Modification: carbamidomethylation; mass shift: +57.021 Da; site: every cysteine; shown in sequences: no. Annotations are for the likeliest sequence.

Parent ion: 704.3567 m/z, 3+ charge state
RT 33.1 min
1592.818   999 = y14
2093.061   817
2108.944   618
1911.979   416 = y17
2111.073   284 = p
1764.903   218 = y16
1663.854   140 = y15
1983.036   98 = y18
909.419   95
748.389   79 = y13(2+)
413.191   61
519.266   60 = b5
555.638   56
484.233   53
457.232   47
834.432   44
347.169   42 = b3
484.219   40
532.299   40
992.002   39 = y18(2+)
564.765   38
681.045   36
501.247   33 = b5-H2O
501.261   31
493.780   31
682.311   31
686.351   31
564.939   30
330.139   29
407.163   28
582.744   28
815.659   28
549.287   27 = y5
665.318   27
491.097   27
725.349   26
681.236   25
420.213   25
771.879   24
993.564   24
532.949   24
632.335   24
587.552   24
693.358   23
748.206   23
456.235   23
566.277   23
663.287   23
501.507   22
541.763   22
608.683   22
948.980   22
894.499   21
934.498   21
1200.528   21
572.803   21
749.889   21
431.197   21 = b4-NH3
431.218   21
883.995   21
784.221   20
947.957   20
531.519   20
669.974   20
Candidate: QAFTAPPENVRDHVMAATR, 90%
Mods: none
Formula: C90H143N29O28S
Theoretical neutral mass: 2110.0378 Da
Share of listed intensity explained: 46%
Bond coverage: 7 of 18
Neutral mass: 2110.048 Da
Residues whose order the peaks leave open: P7-V14, M15-R19

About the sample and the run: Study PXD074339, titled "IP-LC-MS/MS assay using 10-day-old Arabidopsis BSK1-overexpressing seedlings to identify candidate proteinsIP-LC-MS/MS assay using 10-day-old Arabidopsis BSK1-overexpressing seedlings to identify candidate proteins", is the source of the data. The sample was sourced from Arabidopsis thaliana. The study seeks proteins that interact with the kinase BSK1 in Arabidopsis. Conditions of this sample: material: seedlings; time: 10 days; extract: anti-GFP immunoprecipitation. Enzymatic digestion was performed using trypsin. Measured on timsTOF Pro (CID).